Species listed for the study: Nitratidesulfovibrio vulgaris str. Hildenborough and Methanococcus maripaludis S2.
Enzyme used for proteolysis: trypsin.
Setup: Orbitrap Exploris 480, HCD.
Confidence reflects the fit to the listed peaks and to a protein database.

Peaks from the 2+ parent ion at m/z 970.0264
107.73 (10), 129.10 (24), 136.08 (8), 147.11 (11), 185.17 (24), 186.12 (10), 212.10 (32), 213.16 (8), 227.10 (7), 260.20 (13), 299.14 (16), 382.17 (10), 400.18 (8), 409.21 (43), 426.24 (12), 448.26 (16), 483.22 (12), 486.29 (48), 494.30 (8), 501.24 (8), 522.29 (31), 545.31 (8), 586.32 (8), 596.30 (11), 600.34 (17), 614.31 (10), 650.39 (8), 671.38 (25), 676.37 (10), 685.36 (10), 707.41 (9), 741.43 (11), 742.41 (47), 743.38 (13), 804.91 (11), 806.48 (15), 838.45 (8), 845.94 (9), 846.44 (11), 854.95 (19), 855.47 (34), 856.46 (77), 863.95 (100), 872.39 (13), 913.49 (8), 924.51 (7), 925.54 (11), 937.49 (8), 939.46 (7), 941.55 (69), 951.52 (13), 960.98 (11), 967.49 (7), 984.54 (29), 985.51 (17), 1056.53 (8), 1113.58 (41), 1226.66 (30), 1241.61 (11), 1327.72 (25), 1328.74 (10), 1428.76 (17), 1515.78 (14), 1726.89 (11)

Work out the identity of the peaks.
129.10 y1-18; 147.11 y1; 185.17 a2; 212.10 internal-PN; 213.16 b2; 227.10 internal-PE; 260.20 y2; 299.14 internal-PNS; 400.18 internal-PNST; 486.29 y4; 501.24 internal-PNSTT; 600.34 y5; 614.31 internal-PNSTTL; 671.38 y6; 742.41 y7; 854.95 y16-18(2+); 863.95 y16(2+); 913.49 y17(2+); 984.54 y9; 1113.58 y10; 1226.66 y11; 1327.72 y12; 1428.76 y13; 1726.89 y16

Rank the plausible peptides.
- IVPNSTTLEEIAANPEIK, probability 99%

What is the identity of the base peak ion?
m/z 863.95 = y16(2+); the last 16 residues (PNSTTLEEIAANPEIK), charge 2+.

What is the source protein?
GMP synthase [glutamine-hydrolyzing] subunit A (guaAA, Q6LXA7, Methanococcus maripaludis), residues 28 to 45.